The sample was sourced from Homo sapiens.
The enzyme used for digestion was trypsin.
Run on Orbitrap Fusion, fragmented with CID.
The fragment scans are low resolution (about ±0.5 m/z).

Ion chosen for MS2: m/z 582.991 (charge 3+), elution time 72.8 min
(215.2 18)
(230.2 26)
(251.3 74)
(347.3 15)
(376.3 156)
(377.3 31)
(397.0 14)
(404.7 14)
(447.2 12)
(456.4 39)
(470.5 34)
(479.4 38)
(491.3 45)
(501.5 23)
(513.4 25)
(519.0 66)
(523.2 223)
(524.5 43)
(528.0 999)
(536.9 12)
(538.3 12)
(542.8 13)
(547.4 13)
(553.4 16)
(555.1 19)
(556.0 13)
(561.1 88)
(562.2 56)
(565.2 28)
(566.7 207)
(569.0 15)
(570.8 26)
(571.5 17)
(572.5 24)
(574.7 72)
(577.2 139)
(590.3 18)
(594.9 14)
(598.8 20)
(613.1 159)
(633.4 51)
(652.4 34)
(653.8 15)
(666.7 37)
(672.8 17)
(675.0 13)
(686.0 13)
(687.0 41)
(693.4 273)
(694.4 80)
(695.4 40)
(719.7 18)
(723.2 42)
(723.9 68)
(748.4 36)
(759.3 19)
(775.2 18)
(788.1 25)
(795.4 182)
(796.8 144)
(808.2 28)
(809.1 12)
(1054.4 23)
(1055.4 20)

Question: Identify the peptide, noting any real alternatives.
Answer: (+229.16)-RDFGSFDK(+42.01)FK(+229.16) (high)

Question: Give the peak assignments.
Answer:
ion	m/z
b2++	251.3
y1+	376.3
y1+ isotope	377.3
b6++	470.5
y2+	523.2
b7++	528.0
p-H2O+++	577.2
b8++	613.1
y3+	693.4
y3+ isotope	694.4
b7+	1054.4